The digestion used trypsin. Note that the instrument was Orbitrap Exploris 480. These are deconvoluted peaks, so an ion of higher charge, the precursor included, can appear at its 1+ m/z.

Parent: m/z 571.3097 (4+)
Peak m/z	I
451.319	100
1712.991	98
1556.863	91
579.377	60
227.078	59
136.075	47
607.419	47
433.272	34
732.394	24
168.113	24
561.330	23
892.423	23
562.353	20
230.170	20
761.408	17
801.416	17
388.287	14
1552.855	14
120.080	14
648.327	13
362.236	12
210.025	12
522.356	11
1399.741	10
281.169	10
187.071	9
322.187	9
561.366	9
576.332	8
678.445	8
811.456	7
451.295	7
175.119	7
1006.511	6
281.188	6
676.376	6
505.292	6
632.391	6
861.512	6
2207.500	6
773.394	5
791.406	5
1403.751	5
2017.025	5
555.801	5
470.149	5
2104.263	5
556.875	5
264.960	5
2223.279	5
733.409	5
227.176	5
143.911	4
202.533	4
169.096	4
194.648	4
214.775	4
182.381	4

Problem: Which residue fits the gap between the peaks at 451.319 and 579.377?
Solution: They sit 128.058 apart, and that matches glutamine (Q) (residue mass 128.059).

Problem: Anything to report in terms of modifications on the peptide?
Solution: Yes, it has a TMTpro tag on the N-terminus, carbamidomethylation on C6 and a TMTpro tag on K16.

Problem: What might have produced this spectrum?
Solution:
1. [TMTpro]-GAQNGC[Carbamidomethyl]ILAGEDNVQK[TMTpro]: confident

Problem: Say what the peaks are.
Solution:
y1 451.319
y2 579.377
y3 678.445
b1 362.236
b2 433.272
b3 561.330
b5 732.394
b6 892.423
y2-H2O 561.366
y2-NH3 562.353
precursor(3+) 761.408